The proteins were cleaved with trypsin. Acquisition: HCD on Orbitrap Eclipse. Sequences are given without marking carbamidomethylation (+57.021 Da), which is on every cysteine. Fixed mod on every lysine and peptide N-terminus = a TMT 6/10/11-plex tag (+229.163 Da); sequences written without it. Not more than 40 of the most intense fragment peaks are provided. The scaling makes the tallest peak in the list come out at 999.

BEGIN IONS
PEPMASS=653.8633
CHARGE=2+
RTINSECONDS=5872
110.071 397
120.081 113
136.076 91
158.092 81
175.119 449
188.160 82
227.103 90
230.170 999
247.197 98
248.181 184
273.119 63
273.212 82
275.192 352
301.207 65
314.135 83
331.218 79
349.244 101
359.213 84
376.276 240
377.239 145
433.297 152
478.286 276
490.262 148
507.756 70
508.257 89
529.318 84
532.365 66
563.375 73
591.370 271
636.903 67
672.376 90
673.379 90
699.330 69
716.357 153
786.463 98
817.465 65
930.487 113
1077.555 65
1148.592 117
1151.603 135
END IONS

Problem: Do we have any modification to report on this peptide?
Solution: No.

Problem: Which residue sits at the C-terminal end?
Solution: Arginine (R)

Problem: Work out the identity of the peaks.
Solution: y1 +R at 175.119, y4 +SLD at 490.262, y6 +PE at 716.357, y8 +TI at 930.487, b1 +F at 377.239, b2 +T at 478.286, b3 +I at 591.370, b5 +PE at 817.465, y1-17 at 158.092, y2-17 at 273.119, y6-17 at 699.330, a1 at 349.244, a3 at 563.375, PES internal at 314.135, imm. F at 120.081, tag ion at 230.170

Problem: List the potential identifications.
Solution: FTIPESLDR
Confidence: high, 99%